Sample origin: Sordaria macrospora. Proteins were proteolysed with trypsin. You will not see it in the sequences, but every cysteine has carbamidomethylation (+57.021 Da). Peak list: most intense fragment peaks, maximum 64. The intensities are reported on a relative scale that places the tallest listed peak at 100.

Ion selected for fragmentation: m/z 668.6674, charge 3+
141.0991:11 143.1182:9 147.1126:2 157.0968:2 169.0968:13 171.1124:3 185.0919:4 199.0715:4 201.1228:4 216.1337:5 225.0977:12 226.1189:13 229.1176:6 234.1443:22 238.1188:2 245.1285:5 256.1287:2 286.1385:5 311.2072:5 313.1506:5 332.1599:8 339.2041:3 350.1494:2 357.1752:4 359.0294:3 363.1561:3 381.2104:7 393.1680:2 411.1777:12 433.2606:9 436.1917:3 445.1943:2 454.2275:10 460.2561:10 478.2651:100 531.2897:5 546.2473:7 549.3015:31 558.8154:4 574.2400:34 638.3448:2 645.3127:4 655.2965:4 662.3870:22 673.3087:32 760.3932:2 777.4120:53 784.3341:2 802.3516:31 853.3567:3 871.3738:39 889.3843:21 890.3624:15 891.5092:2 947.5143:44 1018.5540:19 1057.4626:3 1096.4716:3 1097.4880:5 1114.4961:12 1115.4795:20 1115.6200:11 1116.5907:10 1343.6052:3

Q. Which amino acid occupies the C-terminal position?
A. Lysine, K.

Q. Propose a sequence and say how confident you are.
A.
  HSWYVESPAGIDLAPFSK (99%)

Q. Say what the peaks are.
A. 147.1126: y(1), 234.1443: y(2), 381.2104: y(3), 478.2651: y(4), 549.3015: y(5), 662.3870: y(6), 777.4120: y(7), 947.5143: y(9), 1018.5540: y(10), 225.0977: b(2), 411.1777: b(3), 574.2400: b(4), 673.3087: b(5), 802.3516: b(6), 889.3843: b(7), 445.1943: b(7) 2+, 1057.4626: b(9), 1114.4961: b(10), 216.1337: y(2)-H2O, 460.2561: y(4)-H2O, 531.2897: y(5)-H2O, 760.3932: y(7)-NH3, 393.1680: b(3)-H2O, 655.2965: b(5)-H2O, 784.3341: b(6)-H2O, 871.3738: b(7)-H2O, 436.1917: b(7)-H2O 2+, 546.2473: a(4), 645.3127: a(5), 143.1182: int(GI-CO), 157.0968: int(SP-CO), 169.0968: int(PA), 171.1124: int(GI), 185.0919: int(SP), 201.1228: int(VE-CO), 226.1189: int(PAG), 229.1176: int(VE), 238.1188: int(SPA-H2O), 245.1285: int(PF), 256.1287: int(SPA), 286.1385: int(GID), 313.1506: int(SPAG), 332.1599: int(PFS), 339.2041: int(PAGI), 350.1494: int(WY), 357.1752: int(AGID), 454.2275: int(PAGID)

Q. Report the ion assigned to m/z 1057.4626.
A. m/z 1057.4626 represents b(9), namely the first 9 residues (HSWYVESPA), charge 1+.

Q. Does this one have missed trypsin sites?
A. Missed cleavages: none.

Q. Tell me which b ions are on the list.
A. b2, b3, b4, b5, b6, b7, b9 and b10.

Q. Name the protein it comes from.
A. DUF7779 domain-containing protein (SMACR_12808, A0A8S8ZJ90), residues 533 to 550.